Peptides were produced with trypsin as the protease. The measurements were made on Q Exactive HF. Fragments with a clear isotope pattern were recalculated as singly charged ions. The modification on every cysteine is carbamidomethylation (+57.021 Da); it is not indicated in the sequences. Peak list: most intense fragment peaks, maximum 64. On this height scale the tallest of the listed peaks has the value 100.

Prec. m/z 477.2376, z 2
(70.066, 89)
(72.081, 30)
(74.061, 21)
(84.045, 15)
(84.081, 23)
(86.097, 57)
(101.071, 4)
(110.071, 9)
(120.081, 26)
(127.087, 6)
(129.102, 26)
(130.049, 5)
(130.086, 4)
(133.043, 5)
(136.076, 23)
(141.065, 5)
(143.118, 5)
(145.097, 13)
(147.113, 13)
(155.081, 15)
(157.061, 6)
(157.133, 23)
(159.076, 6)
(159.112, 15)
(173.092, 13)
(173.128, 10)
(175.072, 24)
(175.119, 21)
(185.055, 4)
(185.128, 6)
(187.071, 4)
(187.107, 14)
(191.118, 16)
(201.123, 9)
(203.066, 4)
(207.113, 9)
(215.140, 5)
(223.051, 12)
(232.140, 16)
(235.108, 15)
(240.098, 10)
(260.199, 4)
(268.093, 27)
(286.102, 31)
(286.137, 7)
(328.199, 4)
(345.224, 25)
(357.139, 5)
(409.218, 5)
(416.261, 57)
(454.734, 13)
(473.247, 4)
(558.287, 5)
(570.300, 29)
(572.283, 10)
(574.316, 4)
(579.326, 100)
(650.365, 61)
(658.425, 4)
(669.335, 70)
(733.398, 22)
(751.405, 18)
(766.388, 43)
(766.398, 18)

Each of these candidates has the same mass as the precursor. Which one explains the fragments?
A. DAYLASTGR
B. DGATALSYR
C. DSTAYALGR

Candidate C.

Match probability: 0.99
Annotated peaks:
- 175.119: y1
- 232.140: y2
- 345.224: y3
- 416.261: y4
- 579.326: y5
- 650.365: y6
- 751.405: y7
- 203.066: b2
- 328.199: y3-NH3
- 733.398: y7-H2O
- 185.055: b2-H2O
- 286.102: b3-H2O
- 357.139: b4-H2O
- 175.072: a2
- 74.061: imm. T
- 86.097: imm. L/I
- 136.076: imm. Y